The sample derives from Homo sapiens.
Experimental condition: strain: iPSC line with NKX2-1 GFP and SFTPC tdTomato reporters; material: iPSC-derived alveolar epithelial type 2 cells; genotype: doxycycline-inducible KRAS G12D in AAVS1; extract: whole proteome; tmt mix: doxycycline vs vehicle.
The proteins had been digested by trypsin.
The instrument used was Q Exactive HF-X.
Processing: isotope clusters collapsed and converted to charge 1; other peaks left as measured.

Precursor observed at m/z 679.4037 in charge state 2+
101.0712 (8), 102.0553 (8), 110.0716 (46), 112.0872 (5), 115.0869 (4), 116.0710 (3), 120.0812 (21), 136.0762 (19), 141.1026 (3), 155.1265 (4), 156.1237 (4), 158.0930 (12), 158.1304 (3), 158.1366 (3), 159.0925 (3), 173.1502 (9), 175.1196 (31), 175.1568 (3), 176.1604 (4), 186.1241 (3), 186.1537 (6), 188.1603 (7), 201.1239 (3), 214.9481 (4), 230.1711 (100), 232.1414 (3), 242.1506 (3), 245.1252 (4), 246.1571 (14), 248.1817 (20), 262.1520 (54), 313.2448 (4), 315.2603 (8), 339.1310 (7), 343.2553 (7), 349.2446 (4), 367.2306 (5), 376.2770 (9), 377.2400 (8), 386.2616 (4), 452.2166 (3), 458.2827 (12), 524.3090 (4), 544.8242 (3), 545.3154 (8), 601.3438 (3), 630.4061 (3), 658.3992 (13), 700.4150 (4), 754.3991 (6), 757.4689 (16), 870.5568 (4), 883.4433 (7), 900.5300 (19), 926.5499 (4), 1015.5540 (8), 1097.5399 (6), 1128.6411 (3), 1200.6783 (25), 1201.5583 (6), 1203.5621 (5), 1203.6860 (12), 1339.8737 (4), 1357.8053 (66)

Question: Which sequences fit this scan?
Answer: [TMT6plex]-LDSIVIQQGR (0.99)

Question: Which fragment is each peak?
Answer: 230.1711 (whole tag); 1357.8053 (p+); 175.1196 (y1+); 900.5300 (y8+); 757.4689 (b5+); 658.3992 (b4+); 158.0930 (y1-NH3+); 458.2827 (b2+); 315.2603 (a1+); 1015.5540 (y9+); 101.0712 (imm. Q); 545.3154 (b3+); 343.2553 (b1+); 112.0872 (imm. R-NH3); 870.5568 (b6+); 700.4150 (y6+); 601.3438 (y5+); 630.4061 (a4+); 232.1414 (y2+)

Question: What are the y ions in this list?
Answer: y1, y2, y5, y6, y8 and y9.

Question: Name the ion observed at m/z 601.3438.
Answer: At m/z 601.3438: y5+, corresponding to the last 5 residues (IQQGR), charge 1+.

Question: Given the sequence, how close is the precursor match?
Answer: The expected m/z is 679.4037, making the error 0.0 ppm.

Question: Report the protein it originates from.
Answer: SWI/SNF-related matrix-associated actin-dependent regulator of chromatin subfamily A member 5 (SMARCA5, O60264), residues 627 to 636; number of other genes with the same peptide: 1.